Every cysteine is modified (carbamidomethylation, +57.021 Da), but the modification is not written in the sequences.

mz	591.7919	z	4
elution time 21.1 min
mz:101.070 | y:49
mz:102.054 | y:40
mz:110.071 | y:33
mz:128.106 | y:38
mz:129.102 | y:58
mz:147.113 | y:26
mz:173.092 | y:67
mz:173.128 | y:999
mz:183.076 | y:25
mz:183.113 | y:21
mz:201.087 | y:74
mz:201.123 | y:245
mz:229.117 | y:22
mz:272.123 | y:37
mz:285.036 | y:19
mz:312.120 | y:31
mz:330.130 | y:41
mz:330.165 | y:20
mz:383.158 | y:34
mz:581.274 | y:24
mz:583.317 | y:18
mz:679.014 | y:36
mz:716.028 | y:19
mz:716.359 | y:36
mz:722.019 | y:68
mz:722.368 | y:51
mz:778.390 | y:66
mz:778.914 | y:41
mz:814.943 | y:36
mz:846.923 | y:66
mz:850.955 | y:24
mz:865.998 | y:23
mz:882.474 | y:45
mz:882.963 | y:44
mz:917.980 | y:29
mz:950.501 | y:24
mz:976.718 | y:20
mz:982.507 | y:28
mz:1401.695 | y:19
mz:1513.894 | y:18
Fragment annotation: 147.11 is y1 | 778.39 is y12(2+) | 846.92 is y13(2+) | 679.01 is y17(3+) | 722.02 is y18(3+) | 201.12 is b2 | 330.17 is b3 | 129.10 is y1-H2O | 183.11 is b2-H2O | 173.13 is a2 | 173.09 is internal-EA-CO | 183.08 is internal-EA-H2O | 201.09 is internal-EA | 229.12 is internal-VE | 272.12 is internal-AEA | 312.12 is internal-EAE-H2O | 330.13 is internal-EAE | 101.07 is immonium Q | 102.05 is immonium E | 110.07 is immonium H
ID: TVEAEAAHGTVTRHYRM(ox)YQK
Certainty: fairly confident, 90%
Chemical formula: C101H158N32O32S
Precursor mass error: -2.4 ppm
Share of listed intensity explained: 77%
Protein's organism: Homo sapiens
Measured neutral mass: 2363.138 Da
Stretches of unproven order: T1-V2, A4-A7, G9-Q19

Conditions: The sample originates from Homo sapiens. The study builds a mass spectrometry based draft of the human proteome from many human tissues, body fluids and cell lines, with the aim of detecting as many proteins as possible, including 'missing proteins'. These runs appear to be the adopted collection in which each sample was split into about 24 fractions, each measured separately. Proteins were proteolysed with trypsin. Fragmentation was carried out by HCD.